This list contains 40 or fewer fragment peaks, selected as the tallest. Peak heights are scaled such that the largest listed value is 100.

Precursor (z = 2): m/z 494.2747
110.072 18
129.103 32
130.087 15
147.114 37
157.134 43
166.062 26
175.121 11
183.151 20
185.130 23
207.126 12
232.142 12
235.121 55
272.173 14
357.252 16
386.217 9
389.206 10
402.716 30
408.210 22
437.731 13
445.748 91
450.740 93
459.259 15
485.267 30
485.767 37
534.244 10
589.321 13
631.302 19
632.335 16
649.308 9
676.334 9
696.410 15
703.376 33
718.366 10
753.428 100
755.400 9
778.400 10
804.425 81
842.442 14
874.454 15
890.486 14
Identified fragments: y1 +K at 147.114 | y3 +PI at 357.252 | y6 +PNQ at 696.410 | y7 +G at 753.428 | y8 +H at 890.486 | y8++ at 445.748 | b2 +PH at 235.121 | b6 at 631.302 | y1-H2O at 129.103 | y1-NH3 at 130.087 | a2 at 207.126 | p-H2O++ at 485.267 | p-NH3++ at 485.767 | imm. H at 110.072
Best hit: PHGPNQPIK
Chance of being right: 0.99
Modifications: none
Chemical formula: C44H70N14O12
Calculated mass: 986.5298 Da
Explained intensity: 46%
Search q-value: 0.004
Precursor neutral mass: 986.535 Da
Peptide ends: one end was not made by the enzyme
Residues the ladder does not order: P4-Q6, P7-I8

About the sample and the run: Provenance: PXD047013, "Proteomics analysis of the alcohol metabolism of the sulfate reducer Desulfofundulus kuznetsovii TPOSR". Sample species: Desulfofundulus sp. TPOSR. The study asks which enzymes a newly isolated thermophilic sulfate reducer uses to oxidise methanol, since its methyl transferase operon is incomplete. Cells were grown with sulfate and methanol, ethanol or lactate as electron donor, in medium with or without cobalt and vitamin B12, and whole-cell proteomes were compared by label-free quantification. Experimental condition: strain: TPOSR (DSM 110707); genome: GCF_011393055.1; material: cells; treatment: methanol (20 mM) as electron donor; time: mid-exponential phase. The peptides result from digestion with trypsin. Fragment spectra were generated by HCD and measured on Orbitrap Exploris 480.